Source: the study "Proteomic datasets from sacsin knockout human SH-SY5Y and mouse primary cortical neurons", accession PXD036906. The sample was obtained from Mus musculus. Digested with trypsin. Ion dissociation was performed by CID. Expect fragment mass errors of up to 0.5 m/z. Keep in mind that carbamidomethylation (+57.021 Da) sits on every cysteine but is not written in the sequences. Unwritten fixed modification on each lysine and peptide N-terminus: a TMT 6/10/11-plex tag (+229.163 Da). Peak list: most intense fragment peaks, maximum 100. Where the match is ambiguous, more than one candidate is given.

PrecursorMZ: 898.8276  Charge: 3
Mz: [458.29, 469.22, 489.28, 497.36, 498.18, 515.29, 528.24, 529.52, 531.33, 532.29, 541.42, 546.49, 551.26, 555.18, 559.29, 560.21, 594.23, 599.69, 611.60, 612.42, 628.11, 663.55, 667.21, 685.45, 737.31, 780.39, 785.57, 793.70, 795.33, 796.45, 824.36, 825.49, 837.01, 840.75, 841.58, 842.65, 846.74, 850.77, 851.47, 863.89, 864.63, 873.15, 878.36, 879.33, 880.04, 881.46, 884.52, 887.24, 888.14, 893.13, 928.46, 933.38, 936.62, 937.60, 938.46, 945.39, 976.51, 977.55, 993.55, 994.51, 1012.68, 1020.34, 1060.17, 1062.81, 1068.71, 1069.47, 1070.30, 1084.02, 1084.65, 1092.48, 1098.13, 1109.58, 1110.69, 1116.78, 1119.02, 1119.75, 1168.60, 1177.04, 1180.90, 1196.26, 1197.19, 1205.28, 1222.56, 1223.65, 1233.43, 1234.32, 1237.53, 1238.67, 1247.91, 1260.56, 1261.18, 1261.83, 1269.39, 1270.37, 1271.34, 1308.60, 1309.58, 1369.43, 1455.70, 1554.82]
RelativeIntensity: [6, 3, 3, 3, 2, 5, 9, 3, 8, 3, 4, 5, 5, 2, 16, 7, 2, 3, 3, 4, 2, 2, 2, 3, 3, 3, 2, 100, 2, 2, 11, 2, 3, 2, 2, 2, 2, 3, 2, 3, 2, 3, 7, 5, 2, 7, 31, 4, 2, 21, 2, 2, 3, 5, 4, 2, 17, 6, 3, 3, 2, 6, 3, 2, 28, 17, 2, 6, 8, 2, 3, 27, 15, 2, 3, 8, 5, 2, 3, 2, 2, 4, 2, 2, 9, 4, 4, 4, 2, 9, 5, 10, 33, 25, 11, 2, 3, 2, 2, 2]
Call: GGNTPPALGDLFAGGFPVLRPAGQR
Est. probability: 99%
Other possibilities: n/a
PTMs: only the fixed ones; Share of listed intensity explained: 44%; Backbone bonds with an ion: 12 of 24; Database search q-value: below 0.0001; From protein: WAS/WASL-interacting protein family member 3 (Wipf3, P0C7L0); Residues: 103-127; Neutral mass: 2693.461 Da; Order not shown by the fragments: G1-N3, P5-A7, A13-G15, P17-R20, P21-Q24
Peaks accounted for:
458.29: b3
528.24: y5
559.29: b4
560.21: b4 M+1
663.55: y13++
685.45: b12++
793.70: y15++
824.36: b7
825.49: b7 M+1
893.13: precursor-H2O+++
937.60: b8
976.51: b9-H2O or y9-NH3
993.55: y9
994.51: b9
1068.71: y21++
1109.58: b10
1110.69: b10 M+1
1222.56: b11
1223.65: b11 M+1
1260.56: b24++
1554.82: b15